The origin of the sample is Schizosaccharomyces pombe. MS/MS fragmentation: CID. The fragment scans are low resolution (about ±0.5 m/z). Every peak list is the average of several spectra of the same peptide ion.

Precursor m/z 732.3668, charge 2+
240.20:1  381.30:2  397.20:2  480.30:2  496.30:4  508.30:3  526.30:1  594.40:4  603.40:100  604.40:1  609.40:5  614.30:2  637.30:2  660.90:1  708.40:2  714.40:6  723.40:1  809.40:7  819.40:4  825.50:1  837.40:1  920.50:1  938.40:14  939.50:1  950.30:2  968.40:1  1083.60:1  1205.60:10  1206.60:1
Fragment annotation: 381.30 y3 +FSK, 496.30 y4 +D, 609.40 y5 +L, 809.40 y7 +TV, 938.40 y8 +E, 1205.60 y11 +PGI, 603.40 y11++, 1083.60 b10, 594.40 y11-H2O++, 508.30 b5-H2O, 939.50 y8 isotope, 1206.60 y11 isotope
Peptide: EEPGIETVLDFSK
Conf.: very high
Alternatives: nothing close
Modifications: none
Molecular formula: C65H102N14O24
Bonds covered: 6 of 12
Protein's organism: Schizosaccharomyces pombe
Order not shown by the fragments: P3-I5, T7-V8, F11-K13